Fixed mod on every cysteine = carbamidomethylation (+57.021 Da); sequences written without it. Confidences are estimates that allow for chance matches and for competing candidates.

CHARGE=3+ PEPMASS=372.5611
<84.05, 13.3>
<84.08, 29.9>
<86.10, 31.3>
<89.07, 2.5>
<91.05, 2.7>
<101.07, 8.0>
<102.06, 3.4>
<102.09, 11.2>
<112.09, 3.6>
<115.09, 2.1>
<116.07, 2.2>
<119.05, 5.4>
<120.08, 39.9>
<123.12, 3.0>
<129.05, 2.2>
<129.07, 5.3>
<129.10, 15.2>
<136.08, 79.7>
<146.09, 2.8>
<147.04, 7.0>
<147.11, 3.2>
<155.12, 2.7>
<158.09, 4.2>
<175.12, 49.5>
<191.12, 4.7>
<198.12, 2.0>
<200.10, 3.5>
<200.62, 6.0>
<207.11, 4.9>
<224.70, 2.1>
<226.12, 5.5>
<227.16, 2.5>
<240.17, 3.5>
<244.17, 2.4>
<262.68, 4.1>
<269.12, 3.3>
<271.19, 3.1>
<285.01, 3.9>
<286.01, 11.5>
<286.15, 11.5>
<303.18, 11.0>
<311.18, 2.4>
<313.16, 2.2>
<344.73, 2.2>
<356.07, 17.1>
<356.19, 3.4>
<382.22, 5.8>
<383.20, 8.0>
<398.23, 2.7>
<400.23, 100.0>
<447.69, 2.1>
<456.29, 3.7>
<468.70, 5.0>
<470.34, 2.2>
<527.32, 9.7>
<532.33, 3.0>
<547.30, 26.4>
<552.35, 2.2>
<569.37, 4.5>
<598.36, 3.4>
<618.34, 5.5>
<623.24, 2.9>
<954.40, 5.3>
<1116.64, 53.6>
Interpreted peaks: y1 175.12, y2 303.18, y3 400.23, y3^2+ 200.62, y4 547.30, y5 618.34, b2^2+ 129.10, b5 569.37, y1-NH3 158.09, y2-NH3 286.15, y3-H2O 382.22, y3-NH3 383.20, b2-NH3 240.17, b5-NH3 552.35, int. PQ-CO 198.12, int. PQ 226.12, Imm-Q-NH3 84.05, Imm-K-NH3 84.08, Imm-L/I 86.10, Imm-Q 101.07, Imm-R-NH3 112.09, Imm-F 120.08
Putative IDs:
#1 KKQIAFPQR [very high]
Formula: C51H86N16O12
Calculated monoisotopic mass: 1114.6611 Da
Error: +0.3 ppm
Organism: Saccharomyces cerevisiae
Stretches of unproven order: Q3-I4

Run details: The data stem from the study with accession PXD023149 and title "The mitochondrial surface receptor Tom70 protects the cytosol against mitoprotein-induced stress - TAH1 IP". Material from Saccharomyces cerevisiae was analysed. Recorded for this sample: material: cell lysate; extract: GFP-Trap immunoprecipitate. Protease used: trypsin. Run on Q Exactive HF. The software merged each recognised isotope cluster into one peak at charge 1.